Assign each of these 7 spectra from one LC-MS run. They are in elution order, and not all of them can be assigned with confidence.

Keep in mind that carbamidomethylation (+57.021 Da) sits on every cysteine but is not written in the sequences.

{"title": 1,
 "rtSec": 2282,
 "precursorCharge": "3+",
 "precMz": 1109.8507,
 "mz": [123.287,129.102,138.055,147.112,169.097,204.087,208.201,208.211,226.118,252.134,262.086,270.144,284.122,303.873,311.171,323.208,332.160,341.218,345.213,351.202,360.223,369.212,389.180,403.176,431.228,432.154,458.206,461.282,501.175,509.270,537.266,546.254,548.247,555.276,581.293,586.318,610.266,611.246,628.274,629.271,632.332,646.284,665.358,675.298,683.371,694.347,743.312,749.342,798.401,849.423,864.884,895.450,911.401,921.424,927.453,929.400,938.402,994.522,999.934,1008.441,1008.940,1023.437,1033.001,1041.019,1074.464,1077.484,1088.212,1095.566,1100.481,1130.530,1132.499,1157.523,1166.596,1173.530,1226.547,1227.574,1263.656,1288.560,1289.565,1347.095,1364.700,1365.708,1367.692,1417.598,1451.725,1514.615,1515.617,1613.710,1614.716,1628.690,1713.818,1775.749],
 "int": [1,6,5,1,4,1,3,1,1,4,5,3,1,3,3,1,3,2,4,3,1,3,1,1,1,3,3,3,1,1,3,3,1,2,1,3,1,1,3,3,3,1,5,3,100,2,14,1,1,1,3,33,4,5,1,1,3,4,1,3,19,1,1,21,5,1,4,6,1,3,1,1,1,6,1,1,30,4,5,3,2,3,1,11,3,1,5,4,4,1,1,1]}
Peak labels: 129.102 = y1-H2O; 147.112 = y1; 169.097 = int PA; 226.118 = b2-NH3; 252.134 = int TPA-H2O; 262.086 = int NM(+15.99); 270.144 = int TPA; 284.122 = int PGE; 311.171 = int PVN; 332.160 = int PAY; 360.223 = y3; 369.212 = int PATV; 403.176 = b3; 431.228 = int PAYV; 458.206 = int PVNM(+15.99); 537.266 = int PPENV; 546.254 = int PAYVD; 581.293 = int PATVPD; 586.318 = y5; 632.332 = y12²⁺; 646.284 = int PVNM(+15.99)ST; 665.358 = y6-H2O; 675.298 = int PAYVDE; 683.371 = y6; 743.312 = b7; 798.401 = y7; 895.450 = y8; 911.401 = b9; 994.522 = y9; 1023.437 = b19-NH3²⁺; 1074.464 = b10; 1095.566 = y10; 1166.596 = y11; 1173.530 = b11; 1263.656 = y12; 1288.560 = b12; 1289.565 = b12 isotope; 1364.700 = y13; 1365.708 = y13 isotope; 1417.598 = b13; 1451.725 = y14; 1613.710 = b15; 1614.716 = b15 isotope
Possible identities:
- NKCGPGEPAYVDEPVNM(+15.99)STPATVPDPPENVK with an M+2 precursor (50%)
- NKCGPGEPAYVDEPVN(+0.98)M(+15.99)STPATVPDPPENVK with an M+1 precursor (45%)

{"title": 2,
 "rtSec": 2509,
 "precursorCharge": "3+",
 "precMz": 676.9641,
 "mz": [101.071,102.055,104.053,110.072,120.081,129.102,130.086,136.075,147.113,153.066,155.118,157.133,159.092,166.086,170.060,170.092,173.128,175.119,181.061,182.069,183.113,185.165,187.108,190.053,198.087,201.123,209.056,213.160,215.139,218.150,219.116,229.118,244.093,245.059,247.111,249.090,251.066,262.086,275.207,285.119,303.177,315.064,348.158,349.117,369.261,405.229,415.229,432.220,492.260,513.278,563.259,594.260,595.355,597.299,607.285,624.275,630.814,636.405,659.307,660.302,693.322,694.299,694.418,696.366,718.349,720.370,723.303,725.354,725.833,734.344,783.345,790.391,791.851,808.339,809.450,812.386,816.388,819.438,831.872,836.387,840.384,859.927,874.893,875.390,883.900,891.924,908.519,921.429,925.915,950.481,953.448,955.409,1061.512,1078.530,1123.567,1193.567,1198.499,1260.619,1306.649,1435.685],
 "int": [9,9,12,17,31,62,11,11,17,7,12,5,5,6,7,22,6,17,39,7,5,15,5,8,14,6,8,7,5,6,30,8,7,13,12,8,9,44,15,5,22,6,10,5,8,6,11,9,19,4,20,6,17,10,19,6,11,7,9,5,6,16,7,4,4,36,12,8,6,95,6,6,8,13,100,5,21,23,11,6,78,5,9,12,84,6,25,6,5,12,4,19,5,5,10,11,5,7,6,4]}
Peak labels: 101.071 = immonium Q; 102.055 = immonium E; 104.053 = immonium M; 120.081 = immonium F; 175.119 = y1; 198.087 = b2-CH4SO; 245.059 = b2-NH3; 262.086 = b2; 285.119 = b3-CH4SO; 303.177 = y2; 349.117 = b3; 432.220 = y3; 513.278 = int DLRQ; 563.259 = y4; 694.299 = y5; 725.354 = int PDLRQD; 725.833 = y11-NH3²⁺; 734.344 = y11²⁺; 783.345 = y12-NH3²⁺; 791.851 = y12²⁺; 808.339 = y6; 831.872 = y13-NH3²⁺; 840.384 = y13²⁺; 874.893 = y14-H2O²⁺; 875.390 = y14-NH3²⁺; 883.900 = y14²⁺; 955.409 = y7; 1198.499 = y9
Possible identities:
- NM(+15.99)SPDLRQDFNMMEQR with an M+1 precursor (99%)

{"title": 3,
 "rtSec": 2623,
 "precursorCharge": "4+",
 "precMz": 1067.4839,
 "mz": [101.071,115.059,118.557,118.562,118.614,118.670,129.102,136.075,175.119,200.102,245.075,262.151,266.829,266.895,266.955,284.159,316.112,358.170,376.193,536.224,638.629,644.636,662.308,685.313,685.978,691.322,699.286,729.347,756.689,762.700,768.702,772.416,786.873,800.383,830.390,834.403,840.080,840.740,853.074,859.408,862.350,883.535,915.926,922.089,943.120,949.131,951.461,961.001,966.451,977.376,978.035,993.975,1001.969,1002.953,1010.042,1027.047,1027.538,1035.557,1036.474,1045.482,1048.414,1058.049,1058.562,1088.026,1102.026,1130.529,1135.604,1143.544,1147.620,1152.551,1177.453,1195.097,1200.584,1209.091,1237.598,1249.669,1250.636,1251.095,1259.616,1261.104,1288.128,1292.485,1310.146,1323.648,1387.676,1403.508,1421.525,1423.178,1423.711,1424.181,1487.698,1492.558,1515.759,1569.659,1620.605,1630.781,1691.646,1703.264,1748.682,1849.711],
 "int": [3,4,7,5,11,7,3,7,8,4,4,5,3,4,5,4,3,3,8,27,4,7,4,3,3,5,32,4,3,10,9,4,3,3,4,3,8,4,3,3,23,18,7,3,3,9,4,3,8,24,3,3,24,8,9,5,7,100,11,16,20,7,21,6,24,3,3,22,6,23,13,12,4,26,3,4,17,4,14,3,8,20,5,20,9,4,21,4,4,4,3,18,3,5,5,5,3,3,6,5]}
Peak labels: 101.071 = immonium Q; 136.075 = immonium Y; 175.119 = y1; 200.102 = int AQ; 245.075 = int ED; 262.151 = y2; 316.112 = int AED; 358.170 = int TGAQ; 376.193 = y3; 536.224 = y4; 644.636 = b19³⁺; 699.286 = y5; 768.702 = b23³⁺; 786.873 = b15²⁺; 830.390 = b16²⁺; 840.080 = b25³⁺; 862.350 = y6; 915.926 = b18²⁺; 949.131 = b29³⁺; 951.461 = b9; 966.451 = b19²⁺; 977.376 = y7; 1001.969 = b20²⁺; 1036.474 = b21-H2O²⁺; 1045.482 = b21²⁺; 1048.414 = y8; 1102.026 = b22²⁺; 1143.544 = b23-H2O²⁺; 1152.551 = b23²⁺; 1177.453 = y9; 1200.584 = b24-NH3²⁺; 1209.091 = b24²⁺; 1237.598 = b11-NH3; 1251.095 = b25-NH3²⁺; 1259.616 = b25²⁺; 1288.128 = b26²⁺; 1292.485 = y10; 1323.648 = b27²⁺; 1387.676 = b28²⁺; 1403.508 = y11-H2O; 1421.525 = y11; 1492.558 = y12; 1691.646 = y14; 1748.682 = y15; 1849.711 = y16
Possible identities:
- NNRPSGIPDRFSGSSSGNTASLTITGAQAEDEADYYCNSR with an M+1 precursor (99%)

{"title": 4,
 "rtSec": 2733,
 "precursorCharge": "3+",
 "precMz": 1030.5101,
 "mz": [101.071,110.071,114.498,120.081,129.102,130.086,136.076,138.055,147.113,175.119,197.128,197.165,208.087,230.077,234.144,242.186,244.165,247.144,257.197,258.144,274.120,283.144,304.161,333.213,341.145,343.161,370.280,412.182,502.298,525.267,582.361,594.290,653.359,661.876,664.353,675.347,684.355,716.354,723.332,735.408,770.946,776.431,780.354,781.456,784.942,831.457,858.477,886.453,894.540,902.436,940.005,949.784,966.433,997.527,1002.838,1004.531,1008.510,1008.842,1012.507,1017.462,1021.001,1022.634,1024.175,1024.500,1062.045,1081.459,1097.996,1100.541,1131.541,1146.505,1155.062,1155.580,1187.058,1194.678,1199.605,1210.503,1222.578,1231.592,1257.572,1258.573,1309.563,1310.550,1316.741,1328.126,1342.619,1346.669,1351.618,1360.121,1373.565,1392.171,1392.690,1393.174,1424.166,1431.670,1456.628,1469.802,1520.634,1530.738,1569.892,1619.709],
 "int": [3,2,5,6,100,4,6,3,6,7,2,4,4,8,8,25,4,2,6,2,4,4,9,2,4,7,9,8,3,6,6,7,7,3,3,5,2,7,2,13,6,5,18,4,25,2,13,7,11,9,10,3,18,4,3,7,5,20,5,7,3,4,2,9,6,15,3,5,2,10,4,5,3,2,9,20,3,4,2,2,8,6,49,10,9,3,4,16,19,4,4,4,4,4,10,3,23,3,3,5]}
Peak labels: 101.071 = immonium Q; 120.081 = immonium F; 129.102 = y1-H2O; 130.086 = y1-NH3; 136.076 = immonium Y; 147.113 = y1; 234.144 = y2; 242.186 = b2; 247.144 = int FV; 257.197 = int KK; 333.213 = y3; 341.145 = int PDQ; 370.280 = b3; 412.182 = int PDQA; 525.267 = int PDQAI; 582.361 = b5; 594.290 = y5; 653.359 = b12-NH3²⁺; 661.876 = b12²⁺; 716.354 = y7-CH4SO; 723.332 = y6; 735.408 = b13²⁺; 776.431 = b14-NH3²⁺; 780.354 = y7; 781.456 = b7; 784.942 = b14²⁺; 858.477 = b15²⁺; 894.540 = b8; 902.436 = y8-CH4SO; 940.005 = b16²⁺; 949.784 = y24³⁺; 966.433 = y8; 1004.531 = b17²⁺; 1008.842 = p-CH4SO³⁺; 1017.462 = y9-CH4SO; 1022.634 = b9; 1024.175 = p-H2O³⁺; 1024.500 = p-NH3³⁺; 1062.045 = b18²⁺; 1081.459 = y9; 1097.996 = y18²⁺; 1146.505 = y10-CH4SO; 1194.678 = b11; 1210.503 = y10; 1309.563 = y11-CH4SO; 1328.126 = y23-CH4SO²⁺; 1351.618 = y23-NH3²⁺; 1360.121 = y23²⁺; 1373.565 = y11; 1392.171 = y24-CH4SO²⁺; 1424.166 = y24²⁺; 1456.628 = y12-CH4SO; 1469.802 = b13; 1520.634 = y12; 1619.709 = y13
Possible identities:
- LKKPDQAIKGDQFVFYEDWGENM(+15.99)VSK with an M+1 precursor (99%)

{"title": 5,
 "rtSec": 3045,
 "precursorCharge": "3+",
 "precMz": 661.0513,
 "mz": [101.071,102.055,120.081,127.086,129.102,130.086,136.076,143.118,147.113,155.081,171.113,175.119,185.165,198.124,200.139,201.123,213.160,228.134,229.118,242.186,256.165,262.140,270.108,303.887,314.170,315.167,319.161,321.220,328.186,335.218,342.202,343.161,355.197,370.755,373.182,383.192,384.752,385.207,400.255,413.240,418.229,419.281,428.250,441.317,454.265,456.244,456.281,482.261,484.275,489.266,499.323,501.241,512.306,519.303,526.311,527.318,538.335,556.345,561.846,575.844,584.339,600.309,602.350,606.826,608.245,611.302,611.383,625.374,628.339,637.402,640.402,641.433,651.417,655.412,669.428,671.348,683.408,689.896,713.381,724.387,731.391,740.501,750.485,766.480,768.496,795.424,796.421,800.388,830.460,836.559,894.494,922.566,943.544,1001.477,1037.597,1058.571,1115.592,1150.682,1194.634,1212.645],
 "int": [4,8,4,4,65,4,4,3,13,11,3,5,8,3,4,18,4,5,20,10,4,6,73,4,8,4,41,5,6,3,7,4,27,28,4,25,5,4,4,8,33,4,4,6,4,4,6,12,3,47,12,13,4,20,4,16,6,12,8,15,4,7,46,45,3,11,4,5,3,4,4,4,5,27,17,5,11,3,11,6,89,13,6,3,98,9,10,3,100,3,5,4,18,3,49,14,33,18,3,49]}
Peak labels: 102.055 = immonium E; 127.086 = int PG-CO; 129.102 = y1-H2O; 130.086 = y1-NH3; 143.118 = int AV-CO; 147.113 = y1; 155.081 = int PG; 171.113 = int AV; 185.165 = int IV-CO; 200.139 = int KA; 201.123 = int DI-CO; 213.160 = int IV; 228.134 = int AVG; 229.118 = int DI; 242.186 = b2; 262.140 = y2; 270.108 = int PGD; 314.170 = int EIA; 315.167 = int AKD; 319.161 = y3; 328.186 = int DIV; 335.218 = b6²⁺; 342.202 = int IVE; 343.161 = int AVGD; 383.192 = int PGDI; 384.752 = b7²⁺; 385.207 = int GDIV; 413.240 = int VEIA; 418.229 = y4; 428.250 = int AKDI; 441.317 = b4; 456.281 = int KDIV; 482.261 = int PGDIV; 489.266 = y5; 519.303 = b10²⁺; 538.335 = b5-H2O; 556.345 = b5; 575.844 = b11²⁺; 584.339 = y6-H2O; 602.350 = y6; 606.826 = y12²⁺; 611.302 = int PGDIVE; 625.374 = b12²⁺; 641.433 = a6; 651.417 = b6-H2O; 669.428 = b6; 689.896 = b13²⁺; 713.381 = y7-H2O; 731.391 = y7; 740.501 = a7; 750.485 = b7-H2O; 768.496 = b7; 830.460 = y8; 922.566 = b9; 943.544 = y9; 1037.597 = b10; 1058.571 = y10; 1115.592 = y11; 1150.682 = b11; 1194.634 = y12-H2O; 1212.645 = y12
Possible identities:
- IKAKDIVPGDIVEIAVGDK with an M+1 precursor (99%)

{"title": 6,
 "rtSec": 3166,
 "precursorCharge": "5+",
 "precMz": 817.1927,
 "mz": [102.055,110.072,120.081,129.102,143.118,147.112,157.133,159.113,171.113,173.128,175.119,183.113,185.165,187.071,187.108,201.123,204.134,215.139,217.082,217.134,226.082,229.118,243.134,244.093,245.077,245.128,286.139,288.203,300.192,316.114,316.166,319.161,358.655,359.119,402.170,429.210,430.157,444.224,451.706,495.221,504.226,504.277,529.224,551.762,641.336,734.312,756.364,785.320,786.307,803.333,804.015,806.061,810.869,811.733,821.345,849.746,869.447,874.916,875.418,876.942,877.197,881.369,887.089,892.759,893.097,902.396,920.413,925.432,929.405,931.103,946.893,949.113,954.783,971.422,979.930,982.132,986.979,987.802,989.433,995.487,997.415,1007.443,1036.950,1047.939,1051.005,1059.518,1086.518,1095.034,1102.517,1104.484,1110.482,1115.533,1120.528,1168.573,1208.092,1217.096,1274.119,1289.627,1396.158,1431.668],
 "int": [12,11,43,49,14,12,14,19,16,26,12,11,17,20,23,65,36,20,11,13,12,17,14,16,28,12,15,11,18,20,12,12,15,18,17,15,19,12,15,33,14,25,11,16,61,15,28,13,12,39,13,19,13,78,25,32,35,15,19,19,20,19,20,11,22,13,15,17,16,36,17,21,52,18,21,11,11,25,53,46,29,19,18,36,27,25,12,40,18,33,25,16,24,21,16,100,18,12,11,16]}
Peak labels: 102.055 = immonium E; 110.072 = immonium H; 120.081 = immonium F; 129.102 = y1-H2O; 143.118 = int VA-CO; 147.112 = y1; 159.113 = a2; 171.113 = int VA; 173.128 = int SL-CO; 183.113 = int SL-H2O; 187.071 = int AD; 187.108 = b2; 201.123 = int SL; 204.134 = y2; 217.082 = int SE; 217.134 = int PF-CO; 226.082 = int EN-H2O; 229.118 = int LD; 244.093 = int EN; 245.077 = int DE; 245.128 = int PF; 286.139 = int VAD; 300.192 = int VSL; 316.114 = int ADE; 316.166 = int PFA; 319.161 = y3; 359.119 = int DEN; 429.210 = b5; 430.157 = int ADEN; 444.224 = int PFAQ; 504.277 = y5; 641.336 = y6; 734.312 = b8; 756.364 = y7; 803.333 = b9-H2O; 810.869 = y14²⁺; 811.733 = y22³⁺; 821.345 = b9; 849.746 = y23³⁺; 869.447 = y8; 874.916 = y15²⁺; 875.418 = y15²⁺ isotope; 892.759 = y24³⁺; 893.097 = y24³⁺ isotope; 902.396 = b10-H2O; 920.413 = b10; 931.103 = y25³⁺; 954.783 = y26³⁺; 986.979 = y18-NH3²⁺; 987.802 = y27³⁺; 989.433 = b11-H2O; 995.487 = y18²⁺; 1007.443 = b11; 1051.005 = y19-NH3²⁺; 1059.518 = y19²⁺; 1086.518 = y20-NH3²⁺; 1095.034 = y20²⁺; 1102.517 = b12-H2O; 1120.528 = b12; 1168.573 = y21²⁺; 1208.092 = y22-H2O²⁺; 1217.096 = y22²⁺; 1274.119 = y23²⁺; 1289.627 = y11; 1396.158 = y25²⁺; 1431.668 = y26²⁺
Possible identities:
- VSNGAGTM(+15.99)SVSLVADENPFAQGALKSEDCFILDHGKDGK with an M+1 precursor (99%)

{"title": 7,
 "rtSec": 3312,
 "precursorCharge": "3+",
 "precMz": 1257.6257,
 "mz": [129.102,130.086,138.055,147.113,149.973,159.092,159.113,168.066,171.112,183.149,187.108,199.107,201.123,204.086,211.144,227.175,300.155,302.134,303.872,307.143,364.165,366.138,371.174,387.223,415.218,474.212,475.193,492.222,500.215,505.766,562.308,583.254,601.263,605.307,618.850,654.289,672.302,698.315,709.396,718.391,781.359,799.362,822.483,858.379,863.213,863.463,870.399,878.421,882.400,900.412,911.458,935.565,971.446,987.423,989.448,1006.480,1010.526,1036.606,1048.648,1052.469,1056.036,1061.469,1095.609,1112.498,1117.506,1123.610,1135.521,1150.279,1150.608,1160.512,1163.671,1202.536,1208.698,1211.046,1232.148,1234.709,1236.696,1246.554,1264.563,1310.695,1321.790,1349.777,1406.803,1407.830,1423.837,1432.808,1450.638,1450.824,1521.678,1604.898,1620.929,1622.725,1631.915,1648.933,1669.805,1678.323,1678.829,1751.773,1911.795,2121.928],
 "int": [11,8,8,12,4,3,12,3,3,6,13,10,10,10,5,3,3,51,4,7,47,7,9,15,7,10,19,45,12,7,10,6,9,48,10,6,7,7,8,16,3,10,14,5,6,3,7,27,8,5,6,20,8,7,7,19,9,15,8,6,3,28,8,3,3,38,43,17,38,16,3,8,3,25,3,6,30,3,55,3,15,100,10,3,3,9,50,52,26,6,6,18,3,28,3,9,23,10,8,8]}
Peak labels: 129.102 = y1-H2O; 130.086 = y1-NH3; 147.113 = y1; 159.092 = immonium W; 159.113 = a2; 171.112 = int TP-CO; 183.149 = int IP-CO; 187.108 = b2; 199.107 = int TP; 211.144 = int IP; 227.175 = int IL; 300.155 = int TPT; 302.134 = b3; 307.143 = y2; 364.165 = y3; 371.174 = int PLC; 387.223 = a4; 415.218 = b4; 474.212 = y4-H2O; 475.193 = y4-NH3; 492.222 = y4; 500.215 = int PLCE; 505.766 = b9²⁺; 562.308 = b10²⁺; 601.263 = int PLCET; 605.307 = y5; 618.850 = b11²⁺; 672.302 = int PLCETA; 698.315 = int PTPLCE; 709.396 = int PENRVI; 718.391 = y6; 878.421 = y7; 911.458 = b8; 989.448 = y8-NH3; 1006.480 = y8; 1010.526 = b9; 1052.469 = y17-H2O²⁺; 1061.469 = y17²⁺; 1095.609 = a10; 1117.506 = y9-H2O; 1123.610 = b10; 1135.521 = y9; 1160.512 = y19²⁺; 1202.536 = y20-NH3²⁺; 1208.698 = a11; 1211.046 = y20²⁺; 1236.696 = b11; 1246.554 = y10-H2O; 1264.563 = y10; 1321.790 = a12; 1349.777 = b12; 1432.808 = b13-H2O; 1450.638 = y11; 1450.824 = b13; 1521.678 = y12; 1620.929 = a15; 1622.725 = y13; 1648.933 = b15; 1669.805 = y28-NH3²⁺; 1678.323 = y28²⁺; 1678.829 = y28²⁺ isotope; 1751.773 = y14; 1911.795 = y15; 2121.928 = y17
Possible identities:
- SVDIPENRVILITPTPLCETAWEEQCIIQGCK with an M+1 precursor (99%)

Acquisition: Organism(s): Homo sapiens. Experimental condition: material: right atrium biopsy; clinical group: mitral valve regurgitation; fraction: 11. The protease here was trypsin. Instrument and fragmentation method: Q Exactive, HCD.